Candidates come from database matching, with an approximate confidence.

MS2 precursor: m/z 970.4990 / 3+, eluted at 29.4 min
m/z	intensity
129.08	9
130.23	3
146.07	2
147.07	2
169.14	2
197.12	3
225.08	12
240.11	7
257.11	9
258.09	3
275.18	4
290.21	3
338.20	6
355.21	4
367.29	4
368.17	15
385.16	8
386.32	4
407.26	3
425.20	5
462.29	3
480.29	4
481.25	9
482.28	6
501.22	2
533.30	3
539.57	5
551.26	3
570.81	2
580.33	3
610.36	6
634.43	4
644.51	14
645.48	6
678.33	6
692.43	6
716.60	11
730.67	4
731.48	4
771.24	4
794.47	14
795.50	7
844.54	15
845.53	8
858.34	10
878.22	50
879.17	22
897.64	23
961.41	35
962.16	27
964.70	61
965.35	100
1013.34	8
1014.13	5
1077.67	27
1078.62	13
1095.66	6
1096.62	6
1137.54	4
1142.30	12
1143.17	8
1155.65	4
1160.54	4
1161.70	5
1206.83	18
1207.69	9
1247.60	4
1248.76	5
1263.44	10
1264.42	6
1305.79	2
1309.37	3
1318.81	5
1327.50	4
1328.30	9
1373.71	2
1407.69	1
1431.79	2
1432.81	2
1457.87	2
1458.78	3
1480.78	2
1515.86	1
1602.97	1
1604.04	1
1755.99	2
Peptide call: QQQLEEEAAKPPEPEKPVSPPPVEQK
ID confidence: 90%
Modifications: none; Chemical formula: C128H205N33O44; Monoisotopic mass: 2908.4818 Da; Bonds covered: 12 of 25; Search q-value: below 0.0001; Source protein: Nuclear receptor corepressor 1 (Ncor1, Q60974); Order not shown by the fragments: A8-K10, P11-E13, P14-K16, V18-S19, P20-E24
What each peak is:
- 147.07: y1
- 275.18: y2
- 794.47: y7
- 539.57: y10²⁺
- 1431.79: y13
- 716.60: y13²⁺
- 878.22: y16²⁺
- 1013.34: y19²⁺
- 1142.30: y21²⁺
- 1206.83: y22²⁺
- 1263.44: y23²⁺
- 1327.50: y24²⁺
- 257.11: b2
- 385.16: b3
- 965.35: b17²⁺
- 240.11: b2-NH3
- 367.29: b3-H2O
- 368.17: b3-NH3
- 480.29: b4-H2O
- 481.25: b4-NH3
- 610.36: b5-NH3
- 1137.54: b10-H2O
- 1309.37: b24-H2O²⁺
- 129.08: y1-H2O or b2²⁺
- 1077.67: y10 or y20²⁺
- 964.70: precursor-H2O³⁺
- 795.50: y7 iso1

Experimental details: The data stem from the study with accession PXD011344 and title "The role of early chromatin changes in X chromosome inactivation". Organism(s): Mus musculus. Conditions of this sample: strain: TX1072 female embryonic stem cell line or derived clone; material: embryonic stem cell nuclear extract; extract: anti-FLAG immunoprecipitation, on-bead digest. The peptides come from proteins digested with trypsin. The spectra come from Orbitrap Fusion, and fragmentation was by HCD. Fragment m/z values are accurate only to about 0.5.